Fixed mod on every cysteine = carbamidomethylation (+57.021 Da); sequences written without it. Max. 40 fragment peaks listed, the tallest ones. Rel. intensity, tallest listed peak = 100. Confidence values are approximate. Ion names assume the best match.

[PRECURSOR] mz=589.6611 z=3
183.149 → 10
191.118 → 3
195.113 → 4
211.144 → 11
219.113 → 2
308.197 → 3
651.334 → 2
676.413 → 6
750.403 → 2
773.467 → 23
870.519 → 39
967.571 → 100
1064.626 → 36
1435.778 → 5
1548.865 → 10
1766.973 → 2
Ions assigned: 651.334 y5, 750.403 y6 +V, 1435.778 y13, 1548.865 y14 +L, 219.113 b2 +AF, 191.118 a2, 1766.973 precursor
Peptide candidates:
1) AFLGSKGDKLVFVEEK - probable
Modifications: none
Elemental formula: C82H131N19O24
Monoisotopic mass: 1765.9614 Da
Precursor mass error: +0.0 ppm
Matched intensity: 11%
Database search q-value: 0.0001
Source protein: Sentrin-specific protease 8 (Senp8, Q9D2Z4)
Location: 138-153
Neutral mass: 1765.961 Da
Order taken from the database: A1-F2, G4-L10, F12-K16

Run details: In terms of species, the sample is from Mus musculus. Sample details: strain: GC-1 spermatogonial cell line; material: cell lysate; genotype: Flag-SENP8 overexpression; extract: anti-Flag immunoprecipitation, in-gel digest. Digest: trypsin. The mass spectrometer used for acquisition was Orbitrap Fusion Lumos. Processing: isotope clusters collapsed and converted to charge 1; other peaks left as measured.